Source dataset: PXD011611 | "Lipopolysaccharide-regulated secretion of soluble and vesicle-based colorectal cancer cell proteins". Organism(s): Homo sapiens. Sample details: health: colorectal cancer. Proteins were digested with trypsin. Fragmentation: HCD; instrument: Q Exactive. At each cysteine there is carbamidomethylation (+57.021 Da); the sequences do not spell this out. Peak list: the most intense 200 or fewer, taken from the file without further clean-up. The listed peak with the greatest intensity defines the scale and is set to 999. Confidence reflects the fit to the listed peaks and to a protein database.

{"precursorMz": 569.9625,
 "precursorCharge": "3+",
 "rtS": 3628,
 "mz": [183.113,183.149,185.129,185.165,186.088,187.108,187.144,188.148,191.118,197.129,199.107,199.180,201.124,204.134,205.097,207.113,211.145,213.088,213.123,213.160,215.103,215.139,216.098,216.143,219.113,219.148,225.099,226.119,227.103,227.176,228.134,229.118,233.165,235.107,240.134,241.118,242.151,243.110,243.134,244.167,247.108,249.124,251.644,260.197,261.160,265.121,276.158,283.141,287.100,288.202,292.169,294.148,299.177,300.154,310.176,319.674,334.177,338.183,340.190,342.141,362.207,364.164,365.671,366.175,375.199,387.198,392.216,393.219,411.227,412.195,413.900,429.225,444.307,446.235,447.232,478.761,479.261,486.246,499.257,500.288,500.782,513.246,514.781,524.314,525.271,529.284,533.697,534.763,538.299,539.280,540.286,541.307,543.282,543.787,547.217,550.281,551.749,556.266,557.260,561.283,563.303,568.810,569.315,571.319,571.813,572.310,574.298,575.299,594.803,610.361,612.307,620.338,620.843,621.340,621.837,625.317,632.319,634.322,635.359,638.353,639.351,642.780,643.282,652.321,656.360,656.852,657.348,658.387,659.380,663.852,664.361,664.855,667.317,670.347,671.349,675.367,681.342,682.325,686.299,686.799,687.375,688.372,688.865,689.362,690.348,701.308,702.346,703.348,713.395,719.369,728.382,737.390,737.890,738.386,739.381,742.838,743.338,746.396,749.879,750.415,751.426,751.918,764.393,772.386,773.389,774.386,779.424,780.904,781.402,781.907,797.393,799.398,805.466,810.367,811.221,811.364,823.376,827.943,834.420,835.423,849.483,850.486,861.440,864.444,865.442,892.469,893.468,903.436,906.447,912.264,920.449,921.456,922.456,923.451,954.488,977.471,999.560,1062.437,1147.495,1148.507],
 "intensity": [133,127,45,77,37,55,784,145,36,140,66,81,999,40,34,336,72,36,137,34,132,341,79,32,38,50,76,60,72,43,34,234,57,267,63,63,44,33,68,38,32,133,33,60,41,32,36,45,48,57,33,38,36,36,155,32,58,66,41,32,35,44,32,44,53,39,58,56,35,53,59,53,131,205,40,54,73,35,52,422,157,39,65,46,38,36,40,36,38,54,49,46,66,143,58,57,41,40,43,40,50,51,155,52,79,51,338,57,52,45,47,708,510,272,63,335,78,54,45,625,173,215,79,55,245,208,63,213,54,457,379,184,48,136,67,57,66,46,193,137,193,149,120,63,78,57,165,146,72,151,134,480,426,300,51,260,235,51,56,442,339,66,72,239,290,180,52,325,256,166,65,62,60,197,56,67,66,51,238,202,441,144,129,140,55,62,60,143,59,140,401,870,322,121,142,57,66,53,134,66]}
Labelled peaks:
- a2, 207.113
- b2, 235.107
- b3-18, 364.164
- y3, 444.307
- y8^2, 500.288
- int PTLED, 556.266
- y9-17^2, 563.303
- y9^2, 571.813
- y9^2 M+1, 572.310
- y10^2, 620.338
- y10^2 M+1, 620.843
- y10^2 M+2, 621.340
- y10^2 M+3, 621.837
- y11^2, 663.852
- int PE[Methyl]PTLE, 681.342
- y12-18^2, 728.382
- y12^2, 737.390
- y12^2 M+1, 737.890
- y12^2 M+2, 738.386
- y13-17^2, 772.386
- y13^2, 780.904
- y13^2 M+1, 781.402
- y13^2 M+2, 781.907
- y8, 999.560
Candidate: FSFSPE[Methyl]PTLEDIRR (confidence 0.90)
Modifications: methylation on E6; Precursor error: +1.7 ppm; Intensity explained: 23%; From protein: dCTP pyrophosphatase 1 (DCTPP1, Q9H773); Location: 23-36; Neutral mass: 1706.866 Da; Residues the ladder does not order: P7-D11, I12-R14